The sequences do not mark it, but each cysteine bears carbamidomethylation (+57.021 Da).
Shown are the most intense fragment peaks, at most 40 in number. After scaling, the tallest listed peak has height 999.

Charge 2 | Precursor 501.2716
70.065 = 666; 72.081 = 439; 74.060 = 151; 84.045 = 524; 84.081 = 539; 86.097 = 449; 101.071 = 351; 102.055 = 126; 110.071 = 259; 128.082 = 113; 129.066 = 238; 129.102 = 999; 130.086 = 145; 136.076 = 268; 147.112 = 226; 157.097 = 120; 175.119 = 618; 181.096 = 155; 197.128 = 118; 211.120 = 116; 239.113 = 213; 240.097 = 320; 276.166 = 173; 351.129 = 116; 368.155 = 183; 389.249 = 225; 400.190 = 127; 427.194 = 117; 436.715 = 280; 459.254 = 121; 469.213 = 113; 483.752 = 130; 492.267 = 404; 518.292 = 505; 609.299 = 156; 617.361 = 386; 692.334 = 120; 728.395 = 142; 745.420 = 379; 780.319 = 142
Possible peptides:
1) QQQVELTR | firm, 99%
Theoretical neutral mass: 1000.5302 Da; Error: -1.5 ppm; Intensity explained: 51%; Backbone bonds with an ion: 6 of 7; From protein: CCKAR (MEDL_63944, A0A8S3VFB1)
Ions assigned:
- 72.08: imm V
- 74.06: imm T
- 84.05: imm E-H2O
- 86.10: imm L/I
- 101.07: a1
- 102.06: imm E
- 175.12: y1
- 239.11: b2-H2O
- 240.10: b2-NH3
- 276.17: y2
- 368.16: b3-NH3
- 389.25: y3
- 492.27: p-H2O++
- 518.29: y4
- 617.36: y5
- 728.40: y6-NH3
- 745.42: y6

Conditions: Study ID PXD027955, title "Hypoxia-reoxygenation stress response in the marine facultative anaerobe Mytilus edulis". Organism(s): Mytilus edulis. Experimental condition: material: digestive gland mitochondria; extract: phosphoprotein enrichment; treatment: hypoxia-reoxygenation (10 min anoxia, 15 min reoxygenation). Protease used: trypsin. MS used: Q Exactive.